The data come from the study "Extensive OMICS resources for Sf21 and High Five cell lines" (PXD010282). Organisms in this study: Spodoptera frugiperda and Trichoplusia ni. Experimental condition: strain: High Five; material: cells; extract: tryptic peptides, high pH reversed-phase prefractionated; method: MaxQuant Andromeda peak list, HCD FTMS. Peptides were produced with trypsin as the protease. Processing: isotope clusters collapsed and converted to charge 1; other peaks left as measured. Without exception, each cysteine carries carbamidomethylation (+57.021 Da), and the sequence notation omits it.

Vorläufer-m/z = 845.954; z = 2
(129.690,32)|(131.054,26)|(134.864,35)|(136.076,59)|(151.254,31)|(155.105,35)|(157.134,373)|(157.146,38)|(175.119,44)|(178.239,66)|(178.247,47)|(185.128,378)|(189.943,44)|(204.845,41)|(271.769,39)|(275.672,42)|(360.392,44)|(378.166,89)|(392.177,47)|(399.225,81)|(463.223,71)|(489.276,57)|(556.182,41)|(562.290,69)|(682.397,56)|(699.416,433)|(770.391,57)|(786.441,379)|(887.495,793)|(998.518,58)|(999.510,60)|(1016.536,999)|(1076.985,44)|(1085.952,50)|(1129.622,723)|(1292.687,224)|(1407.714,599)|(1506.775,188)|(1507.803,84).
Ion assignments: [(1016.536, "y9+"), (887.495, "y8+"), (1129.622, "y10+"), (1407.714, "y12+"), (699.416, "y6+"), (786.441, "y7+"), (185.128, "b2+"), (157.134, "a2+"), (1292.687, "y11+"), (1506.775, "y13+"), (378.166, "int(VDY)"), (399.225, "b4+"), (562.290, "b5+"), (999.510, "y9-NH3+"), (136.076, "Y immonium"), (998.518, "y9-H2O+"), (489.276, "y4+"), (175.119, "y1+")]
Likeliest peptide: AIVDYLETSPLSINR
ID confidence: 0.99
Molecular formula: C75H123N19O25 | Theoretical neutral mass: 1689.8938 Da | Backbone bonds with an ion: 10 of 14 | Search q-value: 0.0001 | Protein: Uncharacterized protein LOC113506778 isoform X2 (LOC113506778, A0A7E5WX52) | Position in protein: 100-114 | Observed mass: 1689.893 Da